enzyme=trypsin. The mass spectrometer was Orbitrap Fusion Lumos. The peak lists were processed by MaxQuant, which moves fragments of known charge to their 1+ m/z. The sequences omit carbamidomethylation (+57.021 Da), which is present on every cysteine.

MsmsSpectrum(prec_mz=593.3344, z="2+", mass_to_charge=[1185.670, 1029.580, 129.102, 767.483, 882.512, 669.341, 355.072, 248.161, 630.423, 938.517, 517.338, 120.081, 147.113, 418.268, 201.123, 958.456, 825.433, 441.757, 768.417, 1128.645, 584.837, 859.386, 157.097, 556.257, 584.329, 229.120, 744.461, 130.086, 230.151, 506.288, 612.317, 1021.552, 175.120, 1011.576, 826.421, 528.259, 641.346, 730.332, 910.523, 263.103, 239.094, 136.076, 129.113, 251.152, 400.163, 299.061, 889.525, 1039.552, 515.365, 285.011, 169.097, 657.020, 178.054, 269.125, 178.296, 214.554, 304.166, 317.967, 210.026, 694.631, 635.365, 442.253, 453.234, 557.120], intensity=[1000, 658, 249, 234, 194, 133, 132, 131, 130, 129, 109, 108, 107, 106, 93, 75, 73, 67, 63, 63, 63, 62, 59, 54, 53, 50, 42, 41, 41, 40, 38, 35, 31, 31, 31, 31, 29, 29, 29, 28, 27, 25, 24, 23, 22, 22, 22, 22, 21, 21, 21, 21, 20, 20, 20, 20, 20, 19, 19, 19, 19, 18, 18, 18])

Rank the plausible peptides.
GVFDHLVGLTK
Match probability: 0.99
Lower-ranked matches: none

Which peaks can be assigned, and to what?
| m/z | ion |
|---|---|
| 120.081 | immonium F |
| 129.102 | a2 |
| 130.086 | y1-NH3 |
| 147.113 | y1 |
| 157.097 | b2 |
| 230.151 | y2-H2O |
| 248.161 | y2 |
| 251.152 | HL internal |
| 263.103 | FD internal |
| 304.166 | b3 |
| 400.163 | FDH internal |
| 418.268 | y4 |
| 441.757 | y8 2+ |
| 506.288 | y9-H2O 2+ |
| 517.338 | y5 |
| 528.259 | a5 |
| 556.257 | b5 |
| 584.329 | precursor-H2O 2+ |
| 630.423 | y6 |
| 641.346 | a6 |
| 669.341 | b6 |
| 767.483 | y7 |
| 768.417 | b7 |
| 825.433 | b8 |
| 882.512 | y8 |
| 910.523 | a9 |
| 938.517 | b9 |
| 1011.576 | y9-H2O |
| 1021.552 | b10-H2O |
| 1029.580 | y9 |
| 1039.552 | b10 |
| 1128.645 | y10 |
| 1185.670 | precursor |

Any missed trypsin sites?
The peptide contains none.

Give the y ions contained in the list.
y1, y2, y4, y5, y6, y7, y8, y9 and y10.

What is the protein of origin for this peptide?
Leucine-rich repeat-containing protein 15 (Lrrc15, Q80X72), residues 167 to 177.